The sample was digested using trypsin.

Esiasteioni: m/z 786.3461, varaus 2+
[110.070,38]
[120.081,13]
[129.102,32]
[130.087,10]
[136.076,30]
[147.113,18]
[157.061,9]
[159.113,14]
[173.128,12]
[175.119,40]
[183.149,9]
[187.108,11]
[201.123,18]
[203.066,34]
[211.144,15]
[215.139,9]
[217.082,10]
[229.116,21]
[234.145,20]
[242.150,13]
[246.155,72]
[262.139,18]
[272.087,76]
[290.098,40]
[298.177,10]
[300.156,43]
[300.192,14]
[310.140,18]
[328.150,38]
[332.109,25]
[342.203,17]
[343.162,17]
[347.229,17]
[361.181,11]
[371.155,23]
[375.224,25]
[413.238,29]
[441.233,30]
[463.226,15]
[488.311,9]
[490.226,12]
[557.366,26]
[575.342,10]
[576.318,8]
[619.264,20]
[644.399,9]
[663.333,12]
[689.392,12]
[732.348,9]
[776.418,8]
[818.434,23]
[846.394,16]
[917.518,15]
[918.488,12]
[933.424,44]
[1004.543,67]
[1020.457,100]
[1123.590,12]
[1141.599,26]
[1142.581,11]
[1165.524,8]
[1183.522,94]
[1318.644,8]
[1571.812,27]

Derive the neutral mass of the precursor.
It is 1570.678 Da, since (m/z − 1.00728) × 2 gives that value.

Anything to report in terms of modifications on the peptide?
No, there is none to report.

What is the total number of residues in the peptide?
Peptide length = 14 residues.

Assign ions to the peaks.
y(1) +R 175.12, y(2) +A 246.16, y(3) +D 361.18, y(4) +E 490.23, y(5) +E 619.26, y(6) +I 732.35, y(7) +N 846.39, y(8) +S 933.42, y(9) +S 1020.46, y(10) +Y 1183.52, b(2) +SD 203.07, b(3) +S 290.10, b(3)-H2O 272.09, b(4)-H2O 371.16, internal SV-CO 159.11, internal SV 187.11, imm(Y) 136.08

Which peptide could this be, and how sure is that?
SDSVYSSNIEEDAR
P(correct): 0.99

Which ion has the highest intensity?
At m/z 1020.457: y(9), corresponding to the last 9 residues (SSNIEEDAR), charge 1+.

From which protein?
Septin (S5XLH6), residues 52 to 65.

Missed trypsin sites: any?
No site was missed.

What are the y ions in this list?
y1, y2, y3, y4, y5, y6, y7, y8, y9 and y10.